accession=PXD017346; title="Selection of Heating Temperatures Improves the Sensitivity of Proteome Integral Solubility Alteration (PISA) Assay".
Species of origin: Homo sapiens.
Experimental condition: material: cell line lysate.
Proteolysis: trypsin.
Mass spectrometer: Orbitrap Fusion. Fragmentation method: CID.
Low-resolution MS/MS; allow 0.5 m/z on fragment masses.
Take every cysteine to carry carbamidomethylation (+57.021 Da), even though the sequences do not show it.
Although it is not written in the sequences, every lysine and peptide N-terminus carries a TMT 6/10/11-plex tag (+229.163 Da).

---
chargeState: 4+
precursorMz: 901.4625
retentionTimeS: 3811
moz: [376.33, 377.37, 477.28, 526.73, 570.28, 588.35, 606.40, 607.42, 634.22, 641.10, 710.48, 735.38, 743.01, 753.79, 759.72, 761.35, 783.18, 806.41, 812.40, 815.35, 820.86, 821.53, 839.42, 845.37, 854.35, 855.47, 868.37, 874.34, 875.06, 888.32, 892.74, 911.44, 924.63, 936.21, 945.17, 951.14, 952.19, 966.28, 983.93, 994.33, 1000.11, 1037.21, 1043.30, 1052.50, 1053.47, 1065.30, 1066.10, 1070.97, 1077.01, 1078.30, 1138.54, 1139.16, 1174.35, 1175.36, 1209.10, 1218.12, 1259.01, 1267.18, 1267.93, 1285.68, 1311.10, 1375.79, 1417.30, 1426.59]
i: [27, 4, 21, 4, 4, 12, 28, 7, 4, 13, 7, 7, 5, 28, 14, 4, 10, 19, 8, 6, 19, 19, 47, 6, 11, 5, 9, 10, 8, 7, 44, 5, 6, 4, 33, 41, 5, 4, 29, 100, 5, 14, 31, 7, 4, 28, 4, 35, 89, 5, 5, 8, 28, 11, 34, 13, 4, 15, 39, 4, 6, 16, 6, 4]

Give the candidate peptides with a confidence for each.
AAACPDPSLSVWRPDIYFASVSETFETK
Chance of being right: 0.99

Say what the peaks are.
y1 = 376.33, y2 = 477.28, y3 = 606.40, y3 isotope = 607.42, y4 = 753.79, b16++ or y6 = 983.93, b17++ = 1065.30, y7 = 1070.97, y26+++ = 1078.30, b19++ = 1174.35, b21++ = 1267.18, b22++ = 1311.10

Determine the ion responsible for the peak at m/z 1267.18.
The signal at m/z 1267.18 corresponds to b21++, namely the first 21 residues (AAACPDPSLSVWRPDIYFASV), charge 2+.

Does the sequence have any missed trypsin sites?
The peptide contains none.

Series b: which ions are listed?
b17, b19, b21 and b22.

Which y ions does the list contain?
y1, y2, y3, y4, y7 and y26.